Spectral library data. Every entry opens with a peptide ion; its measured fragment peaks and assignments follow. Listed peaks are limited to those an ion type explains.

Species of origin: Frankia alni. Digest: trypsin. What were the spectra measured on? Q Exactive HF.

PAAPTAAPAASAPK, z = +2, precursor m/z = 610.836
{129.103, 254} y1-18
{141.102, 324} a2
{147.112, 123} y1
{169.097, 1000} b2
{171.113, 46} int PT-28
{199.107, 40} int PT
{240.134, 743} b3
{244.165, 311} y2
{270.145, 55} int APT
{341.182, 116} int AAPT
{491.271, 314} y11(2+)
{641.360, 406} y7
{712.400, 155} y8
{783.435, 143} y9
{884.482, 168} y10
{981.538, 619} y11
{1052.574, 143} y12
{1123.616, 44} y13
Match confidence: high